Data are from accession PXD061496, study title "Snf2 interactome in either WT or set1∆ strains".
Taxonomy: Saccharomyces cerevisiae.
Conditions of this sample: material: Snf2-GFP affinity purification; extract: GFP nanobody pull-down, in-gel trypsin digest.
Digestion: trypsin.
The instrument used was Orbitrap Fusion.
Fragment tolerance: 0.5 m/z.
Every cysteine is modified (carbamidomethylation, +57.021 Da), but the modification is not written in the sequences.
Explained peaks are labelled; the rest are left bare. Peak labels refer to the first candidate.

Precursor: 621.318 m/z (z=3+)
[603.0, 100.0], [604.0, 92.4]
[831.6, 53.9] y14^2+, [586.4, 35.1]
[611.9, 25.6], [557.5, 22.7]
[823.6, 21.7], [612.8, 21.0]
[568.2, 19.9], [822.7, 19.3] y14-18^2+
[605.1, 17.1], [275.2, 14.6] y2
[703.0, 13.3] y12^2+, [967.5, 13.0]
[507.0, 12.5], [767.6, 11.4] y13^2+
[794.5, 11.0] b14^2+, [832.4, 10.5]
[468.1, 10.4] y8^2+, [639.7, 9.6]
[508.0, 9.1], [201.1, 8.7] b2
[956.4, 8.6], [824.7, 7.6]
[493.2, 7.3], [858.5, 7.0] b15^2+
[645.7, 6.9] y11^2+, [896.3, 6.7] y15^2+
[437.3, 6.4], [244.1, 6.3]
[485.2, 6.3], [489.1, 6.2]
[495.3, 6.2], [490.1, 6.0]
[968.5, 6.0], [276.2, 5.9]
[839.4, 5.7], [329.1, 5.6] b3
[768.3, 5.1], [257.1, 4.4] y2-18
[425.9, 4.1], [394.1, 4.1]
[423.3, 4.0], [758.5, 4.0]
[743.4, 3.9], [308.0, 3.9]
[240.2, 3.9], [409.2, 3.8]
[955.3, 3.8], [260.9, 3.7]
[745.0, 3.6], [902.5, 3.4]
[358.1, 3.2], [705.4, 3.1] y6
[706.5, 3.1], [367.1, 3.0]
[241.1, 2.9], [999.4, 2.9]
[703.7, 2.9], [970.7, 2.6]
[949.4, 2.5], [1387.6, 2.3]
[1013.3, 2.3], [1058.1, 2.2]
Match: AEQEDIIEKTESVDKK (very strong)
Modifications: none
Chemical formula: C78H132N20O32
Calculated monoisotopic mass: 1860.9317 Da
Share of listed intensity explained: 24%
Bond coverage: 9 of 15
Measured neutral mass: 1860.932 Da
Order not fixed by the main ion series: I6-E8, K9-T10, E11-D14